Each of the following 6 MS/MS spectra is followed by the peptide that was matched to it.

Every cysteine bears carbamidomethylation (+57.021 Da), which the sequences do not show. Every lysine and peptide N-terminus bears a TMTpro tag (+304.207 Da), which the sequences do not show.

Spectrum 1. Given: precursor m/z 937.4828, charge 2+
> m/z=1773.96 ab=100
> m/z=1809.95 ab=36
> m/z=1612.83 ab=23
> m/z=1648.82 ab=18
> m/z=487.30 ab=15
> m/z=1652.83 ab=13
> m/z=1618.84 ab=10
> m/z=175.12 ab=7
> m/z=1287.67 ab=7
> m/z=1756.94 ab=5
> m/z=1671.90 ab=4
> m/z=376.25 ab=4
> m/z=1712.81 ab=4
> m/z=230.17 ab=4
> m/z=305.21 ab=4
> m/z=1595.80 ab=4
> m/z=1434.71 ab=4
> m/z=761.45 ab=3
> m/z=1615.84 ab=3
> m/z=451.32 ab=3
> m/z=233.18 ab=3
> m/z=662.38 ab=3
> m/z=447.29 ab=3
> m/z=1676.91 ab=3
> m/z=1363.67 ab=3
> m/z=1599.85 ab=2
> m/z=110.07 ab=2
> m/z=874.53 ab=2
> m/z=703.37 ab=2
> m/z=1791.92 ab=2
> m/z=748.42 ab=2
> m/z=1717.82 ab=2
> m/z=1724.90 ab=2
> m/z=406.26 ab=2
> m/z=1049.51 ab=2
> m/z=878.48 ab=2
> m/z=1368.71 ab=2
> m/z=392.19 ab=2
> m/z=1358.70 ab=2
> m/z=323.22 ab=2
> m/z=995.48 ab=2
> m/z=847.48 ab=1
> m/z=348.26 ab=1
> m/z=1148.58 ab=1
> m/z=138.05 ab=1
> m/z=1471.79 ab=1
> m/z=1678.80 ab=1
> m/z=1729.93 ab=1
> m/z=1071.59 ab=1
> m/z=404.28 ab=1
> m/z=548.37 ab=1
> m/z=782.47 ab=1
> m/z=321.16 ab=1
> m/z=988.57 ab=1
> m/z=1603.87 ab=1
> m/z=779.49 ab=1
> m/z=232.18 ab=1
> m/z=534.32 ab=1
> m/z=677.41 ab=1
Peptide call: AASQVLNSM(+15.99)WQYR (90%)
Monoisotopic mass: 1872.9477 Da; Backbone bonds with an ion: 8 of 12
Ion assignments: y1 at 175.12; tag ion at 305.21; y2-NH3 at 321.16; a1 at 348.26; b1 at 376.25; b2 at 447.29; b3 at 534.32; b4 at 662.38; b5 at 761.45; b6 at 874.53; b7 at 988.57; y8-CH4SO at 1049.51; y9-CH4SO at 1148.58; y11-CH4SO at 1363.67; y12-CH4SO at 1434.71

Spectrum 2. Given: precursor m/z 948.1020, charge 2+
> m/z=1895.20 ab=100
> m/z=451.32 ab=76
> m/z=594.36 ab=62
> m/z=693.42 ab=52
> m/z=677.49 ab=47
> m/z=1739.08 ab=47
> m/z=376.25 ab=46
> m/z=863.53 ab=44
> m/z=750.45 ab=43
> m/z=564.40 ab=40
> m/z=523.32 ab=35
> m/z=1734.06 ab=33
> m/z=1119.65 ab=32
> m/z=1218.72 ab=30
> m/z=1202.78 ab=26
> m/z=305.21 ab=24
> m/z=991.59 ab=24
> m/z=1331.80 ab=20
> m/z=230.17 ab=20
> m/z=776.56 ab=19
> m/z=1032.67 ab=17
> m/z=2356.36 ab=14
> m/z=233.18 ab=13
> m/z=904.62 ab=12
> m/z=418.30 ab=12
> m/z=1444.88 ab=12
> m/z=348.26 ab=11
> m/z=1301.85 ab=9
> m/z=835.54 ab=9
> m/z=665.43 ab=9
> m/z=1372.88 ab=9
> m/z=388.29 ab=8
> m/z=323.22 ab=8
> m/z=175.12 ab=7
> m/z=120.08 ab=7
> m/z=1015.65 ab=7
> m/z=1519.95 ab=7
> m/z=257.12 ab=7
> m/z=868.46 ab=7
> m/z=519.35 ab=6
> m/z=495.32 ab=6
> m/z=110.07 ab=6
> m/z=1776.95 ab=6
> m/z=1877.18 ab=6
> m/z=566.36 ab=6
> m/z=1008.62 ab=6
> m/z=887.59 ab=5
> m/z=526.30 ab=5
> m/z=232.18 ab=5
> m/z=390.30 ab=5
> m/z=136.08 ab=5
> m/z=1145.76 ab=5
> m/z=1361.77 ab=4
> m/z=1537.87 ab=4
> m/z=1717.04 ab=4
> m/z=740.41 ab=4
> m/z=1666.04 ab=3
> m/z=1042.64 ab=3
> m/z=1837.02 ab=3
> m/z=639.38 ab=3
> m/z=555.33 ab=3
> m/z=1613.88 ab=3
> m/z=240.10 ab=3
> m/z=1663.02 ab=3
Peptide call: AFAVGIQQVLLK (99%)
Monoisotopic mass: 1894.1901 Da; Backbone bonds with an ion: 11 of 11
Ion assignments: immonium F at 120.08; internal-QQ at 257.12; tag ion at 305.21; a1 at 348.26; b1 at 376.25; y1 at 451.32; a2 at 495.32; b2 at 523.32; y2 at 564.40; a3 at 566.36; b3 at 594.36; a4 at 665.43; y3 at 677.49; b4 at 693.42; b5 at 750.45; y4 at 776.56; a6 at 835.54; b6 at 863.53; y5-NH3 at 887.59; y5 at 904.62; b7 at 991.59; y6-NH3 at 1015.65; y6 at 1032.67; b8 at 1119.65; y7 at 1145.76; y8 at 1202.78; b9 at 1218.72; y9 at 1301.85; b10 at 1331.80; y10 at 1372.88; b11 at 1444.88; y11 at 1519.95; parent at 1895.20

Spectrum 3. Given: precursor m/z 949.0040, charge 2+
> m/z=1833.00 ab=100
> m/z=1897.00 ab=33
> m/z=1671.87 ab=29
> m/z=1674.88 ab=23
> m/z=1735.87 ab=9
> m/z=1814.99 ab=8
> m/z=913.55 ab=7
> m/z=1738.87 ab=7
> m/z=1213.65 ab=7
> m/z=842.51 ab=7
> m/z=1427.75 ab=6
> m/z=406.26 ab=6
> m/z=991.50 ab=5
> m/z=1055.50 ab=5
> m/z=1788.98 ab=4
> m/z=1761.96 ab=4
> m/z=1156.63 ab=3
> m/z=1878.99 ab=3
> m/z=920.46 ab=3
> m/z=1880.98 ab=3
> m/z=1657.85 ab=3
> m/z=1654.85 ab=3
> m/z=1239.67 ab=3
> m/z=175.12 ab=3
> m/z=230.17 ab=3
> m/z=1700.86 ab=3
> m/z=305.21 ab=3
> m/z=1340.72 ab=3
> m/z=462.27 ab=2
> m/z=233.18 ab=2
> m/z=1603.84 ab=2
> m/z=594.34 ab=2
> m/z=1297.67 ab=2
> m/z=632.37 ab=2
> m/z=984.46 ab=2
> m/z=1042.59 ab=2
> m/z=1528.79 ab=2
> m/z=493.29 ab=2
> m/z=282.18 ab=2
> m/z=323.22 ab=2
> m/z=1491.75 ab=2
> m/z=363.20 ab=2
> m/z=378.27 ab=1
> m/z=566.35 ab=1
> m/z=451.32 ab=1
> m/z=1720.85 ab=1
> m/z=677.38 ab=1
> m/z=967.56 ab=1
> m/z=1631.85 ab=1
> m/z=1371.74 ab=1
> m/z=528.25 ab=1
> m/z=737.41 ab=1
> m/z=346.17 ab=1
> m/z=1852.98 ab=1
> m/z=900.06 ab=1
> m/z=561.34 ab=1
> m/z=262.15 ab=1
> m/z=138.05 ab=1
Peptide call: TSTM(+15.99)NEAPIAVVTSR (99%)
Monoisotopic mass: 1895.9947 Da; Backbone bonds with an ion: 13 of 14
Ion assignments: y1 at 175.12; y2 at 262.15; tag ion at 305.21; y3-NH3 at 346.17; y3 at 363.20; a1 at 378.27; b1 at 406.26; y4 at 462.27; b2 at 493.29; y5 at 561.34; a3 at 566.35; b3 at 594.34; y6 at 632.37; b4-CH4SO at 677.38; y8 at 842.51; y9 at 913.55; b6-CH4SO at 920.46; b6 at 984.46; b7-CH4SO at 991.50; y10 at 1042.59; b7 at 1055.50; y11 at 1156.63; y12-CH4SO at 1239.67; y13-CH4SO at 1340.72; b11-CH4SO at 1371.74; y14-CH4SO at 1427.75; y14 at 1491.75; parent at 1897.00

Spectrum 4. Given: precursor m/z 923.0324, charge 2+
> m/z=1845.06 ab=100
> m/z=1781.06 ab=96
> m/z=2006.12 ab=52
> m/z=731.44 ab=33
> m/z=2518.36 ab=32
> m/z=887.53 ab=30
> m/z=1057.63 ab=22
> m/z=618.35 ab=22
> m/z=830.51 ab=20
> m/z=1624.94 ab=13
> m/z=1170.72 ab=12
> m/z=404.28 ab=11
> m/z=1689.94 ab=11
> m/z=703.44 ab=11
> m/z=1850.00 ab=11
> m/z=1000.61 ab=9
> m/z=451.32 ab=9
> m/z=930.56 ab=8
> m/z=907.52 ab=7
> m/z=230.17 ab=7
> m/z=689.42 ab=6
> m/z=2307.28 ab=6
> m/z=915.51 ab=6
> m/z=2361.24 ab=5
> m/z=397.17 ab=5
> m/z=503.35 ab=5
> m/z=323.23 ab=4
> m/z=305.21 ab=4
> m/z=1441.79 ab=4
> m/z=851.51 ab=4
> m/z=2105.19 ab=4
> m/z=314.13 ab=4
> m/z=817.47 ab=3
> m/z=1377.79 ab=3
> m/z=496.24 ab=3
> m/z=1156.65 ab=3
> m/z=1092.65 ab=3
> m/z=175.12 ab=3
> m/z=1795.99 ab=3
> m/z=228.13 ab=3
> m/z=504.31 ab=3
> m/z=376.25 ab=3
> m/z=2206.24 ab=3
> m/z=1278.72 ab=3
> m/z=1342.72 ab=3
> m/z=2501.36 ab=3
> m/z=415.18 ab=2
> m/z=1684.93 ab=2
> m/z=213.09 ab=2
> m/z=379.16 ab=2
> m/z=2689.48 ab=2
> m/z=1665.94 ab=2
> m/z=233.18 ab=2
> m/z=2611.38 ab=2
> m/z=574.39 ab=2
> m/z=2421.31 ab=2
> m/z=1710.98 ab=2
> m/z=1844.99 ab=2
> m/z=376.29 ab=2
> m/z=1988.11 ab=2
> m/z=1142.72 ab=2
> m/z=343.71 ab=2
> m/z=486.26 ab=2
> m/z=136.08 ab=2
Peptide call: VVADQIPM(+15.99)LVQGVR (90%)
Monoisotopic mass: 1844.0514 Da; Backbone bonds with an ion: 7 of 13
Ion assignments: y1 at 175.12; tag ion at 305.21; a1 at 376.29; b1 at 404.28; b2 at 503.35; b3 at 574.39; b4 at 689.42; b5 at 817.47; y8-CH4SO at 851.51; y8 at 915.51; b6 at 930.56; y10-CH4SO at 1092.65; y10 at 1156.65; y12-CH4SO at 1278.72; y12 at 1342.72; y13-CH4SO at 1377.79; y13 at 1441.79; parent at 1845.06

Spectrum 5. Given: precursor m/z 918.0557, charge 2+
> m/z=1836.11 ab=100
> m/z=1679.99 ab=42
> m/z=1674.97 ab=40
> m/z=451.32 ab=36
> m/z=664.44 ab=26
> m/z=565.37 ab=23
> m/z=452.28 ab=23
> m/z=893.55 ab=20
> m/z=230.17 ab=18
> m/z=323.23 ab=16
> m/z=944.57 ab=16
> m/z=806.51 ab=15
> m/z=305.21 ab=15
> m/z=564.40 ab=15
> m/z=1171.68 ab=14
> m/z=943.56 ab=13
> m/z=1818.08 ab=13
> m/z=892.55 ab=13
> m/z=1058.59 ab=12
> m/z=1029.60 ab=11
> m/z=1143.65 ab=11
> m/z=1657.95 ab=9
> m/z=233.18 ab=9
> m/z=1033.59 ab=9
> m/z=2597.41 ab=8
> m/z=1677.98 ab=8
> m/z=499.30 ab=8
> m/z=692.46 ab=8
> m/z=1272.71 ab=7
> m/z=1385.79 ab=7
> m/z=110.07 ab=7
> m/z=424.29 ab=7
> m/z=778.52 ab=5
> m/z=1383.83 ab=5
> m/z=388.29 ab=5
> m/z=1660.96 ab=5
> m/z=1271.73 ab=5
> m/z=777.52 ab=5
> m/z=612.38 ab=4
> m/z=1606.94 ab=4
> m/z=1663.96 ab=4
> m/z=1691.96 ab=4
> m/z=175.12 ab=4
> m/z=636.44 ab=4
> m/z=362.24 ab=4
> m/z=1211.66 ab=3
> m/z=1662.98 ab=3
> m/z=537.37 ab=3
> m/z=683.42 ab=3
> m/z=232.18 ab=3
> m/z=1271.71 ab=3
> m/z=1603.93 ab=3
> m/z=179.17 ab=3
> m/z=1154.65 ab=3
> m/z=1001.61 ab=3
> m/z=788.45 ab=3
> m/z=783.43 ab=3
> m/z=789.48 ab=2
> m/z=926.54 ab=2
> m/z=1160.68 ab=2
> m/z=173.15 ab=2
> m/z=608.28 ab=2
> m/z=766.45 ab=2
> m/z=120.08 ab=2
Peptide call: FLVLDHNQLK (99%)
Monoisotopic mass: 1834.0962 Da; Backbone bonds with an ion: 9 of 9
Ion assignments: immonium H at 110.07; immonium F at 120.08; tag ion at 305.21; a1 at 424.29; y1 at 451.32; b1 at 452.28; a2 at 537.37; y2 at 564.40; b2 at 565.37; a3 at 636.44; b3 at 664.44; y9-H2O^2 at 683.42; y3 at 692.46; b4 at 777.52; y4-NH3 at 789.48; y4 at 806.51; b5 at 892.55; y5-NH3 at 926.54; y5 at 943.56; a6 at 1001.61; b6 at 1029.60; y6 at 1058.59; b7 at 1143.65; y7-NH3 at 1154.65; y7 at 1171.68; b8 at 1271.71; y9 at 1383.83

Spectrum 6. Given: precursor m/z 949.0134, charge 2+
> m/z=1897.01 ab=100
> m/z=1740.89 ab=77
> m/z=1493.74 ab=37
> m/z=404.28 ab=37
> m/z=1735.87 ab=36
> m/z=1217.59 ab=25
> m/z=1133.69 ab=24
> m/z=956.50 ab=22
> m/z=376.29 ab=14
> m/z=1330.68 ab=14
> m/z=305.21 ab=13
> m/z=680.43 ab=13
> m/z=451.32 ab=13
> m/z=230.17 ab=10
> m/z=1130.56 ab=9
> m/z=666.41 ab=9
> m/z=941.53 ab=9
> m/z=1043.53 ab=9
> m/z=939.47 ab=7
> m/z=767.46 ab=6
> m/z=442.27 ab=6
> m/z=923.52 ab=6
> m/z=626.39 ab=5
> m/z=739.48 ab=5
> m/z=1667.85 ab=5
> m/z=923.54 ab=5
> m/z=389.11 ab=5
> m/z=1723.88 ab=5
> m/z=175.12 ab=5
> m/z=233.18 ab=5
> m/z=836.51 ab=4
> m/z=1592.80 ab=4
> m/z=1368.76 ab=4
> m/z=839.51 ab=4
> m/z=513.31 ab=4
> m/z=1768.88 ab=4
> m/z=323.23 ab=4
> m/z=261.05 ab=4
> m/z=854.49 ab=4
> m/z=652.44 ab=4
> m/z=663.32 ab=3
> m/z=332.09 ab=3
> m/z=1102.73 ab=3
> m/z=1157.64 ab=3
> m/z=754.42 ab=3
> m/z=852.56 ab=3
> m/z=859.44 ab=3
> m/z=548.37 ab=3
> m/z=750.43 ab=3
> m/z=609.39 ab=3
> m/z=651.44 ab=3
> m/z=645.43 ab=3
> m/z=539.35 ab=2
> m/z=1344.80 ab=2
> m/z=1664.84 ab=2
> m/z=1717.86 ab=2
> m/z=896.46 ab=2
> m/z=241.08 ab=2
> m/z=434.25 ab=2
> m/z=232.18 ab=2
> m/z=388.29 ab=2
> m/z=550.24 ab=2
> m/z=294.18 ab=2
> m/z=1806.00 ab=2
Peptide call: VYISSSPPVLCSAGR (99%)
Monoisotopic mass: 1896.0100 Da; Backbone bonds with an ion: 10 of 14
Ion assignments: y1 at 175.12; internal-PPV at 294.18; tag ion at 305.21; a1 at 376.29; b1 at 404.28; a2 at 539.35; y5 at 550.24; a3 at 652.44; y6 at 663.32; b3 at 680.43; b4 at 767.46; b5 at 854.49; y8 at 859.44; b6-H2O at 923.52; y9-NH3 at 939.47; b6 at 941.53; y9 at 956.50; y10 at 1043.53; y11 at 1130.56; y12 at 1217.59; y13 at 1330.68; y14 at 1493.74; parent at 1897.01

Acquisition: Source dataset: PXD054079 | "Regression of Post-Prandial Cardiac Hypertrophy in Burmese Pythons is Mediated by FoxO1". Sample origin: Python bivittatus. The proteins were cleaved with trypsin. MS/MS acquired on Q Exactive HF-X. Peaks come from MaxQuant's processed lists, in which most multiply charged fragments are given as 1+.